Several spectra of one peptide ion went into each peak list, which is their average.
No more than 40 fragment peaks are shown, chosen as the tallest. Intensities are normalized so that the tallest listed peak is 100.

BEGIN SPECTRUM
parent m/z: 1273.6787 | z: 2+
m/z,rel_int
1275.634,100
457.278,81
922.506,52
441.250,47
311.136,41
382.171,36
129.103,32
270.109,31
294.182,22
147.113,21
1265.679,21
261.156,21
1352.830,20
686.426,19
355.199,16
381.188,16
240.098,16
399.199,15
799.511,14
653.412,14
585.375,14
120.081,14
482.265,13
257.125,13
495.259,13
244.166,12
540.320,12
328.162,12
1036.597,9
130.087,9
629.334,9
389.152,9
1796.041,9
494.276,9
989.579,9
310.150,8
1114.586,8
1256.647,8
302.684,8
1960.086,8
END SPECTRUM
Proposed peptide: QQAAIGTQIDKDELLPGDLVFFK (high)
Mods: none | Explained intensity: 52% | Residues whose order the peaks leave open: I5-L15, P16-L19
Labelled peaks:
922.51 y8
441.25 y3
311.14 b3-17
382.17 b4-17
129.10 y1-18
270.11 int PGD
294.18 y2
147.11 y1
381.19 b4-18
240.10 b2-17
399.20 b4
120.08 immonium F
482.27 int PGDLV
257.13 b2
495.26 b5-17
540.32 y4
328.16 b3
130.09 y1-17
629.33 int PGDLVF
494.28 b5-18
310.15 b3-18

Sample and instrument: Sampled organism(s): Escherichia coli. Dissociation method: HCD.